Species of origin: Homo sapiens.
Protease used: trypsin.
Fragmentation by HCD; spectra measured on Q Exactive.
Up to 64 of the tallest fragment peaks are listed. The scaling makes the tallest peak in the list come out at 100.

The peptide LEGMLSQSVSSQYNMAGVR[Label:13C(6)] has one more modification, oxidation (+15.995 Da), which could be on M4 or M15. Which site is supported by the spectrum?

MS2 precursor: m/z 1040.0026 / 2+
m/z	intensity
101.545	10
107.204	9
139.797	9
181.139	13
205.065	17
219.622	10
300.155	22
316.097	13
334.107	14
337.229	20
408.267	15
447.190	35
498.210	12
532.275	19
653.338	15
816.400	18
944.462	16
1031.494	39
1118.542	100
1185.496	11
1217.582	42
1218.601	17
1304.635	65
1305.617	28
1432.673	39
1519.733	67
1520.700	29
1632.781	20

y_10 at 1118.542, y_12 at 1304.635 and y_14 at 1519.733 can be explained by M4 but not by M15. The site is M4: LEGM[Oxidation]LSQSVSSQYNMAGVR[Label:13C(6)].

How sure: 99%
Ions assigned: 1118.542: y_10, 1519.733: y_14, 1304.635: y_12, 1217.582: y_11, 1432.673: y_13, 1031.494: y_9, 447.190: b_4, 300.155: b_3, 337.229: y_3, 1632.781: y_15, 816.400: y_7, 205.065: GM[Oxidation] internal, 944.462: y_8, 408.267: y_4, 653.338: y_6, 334.107: EGM[Oxidation] internal, 316.097: EGM[Oxidation]-H2O internal, 181.139: y_1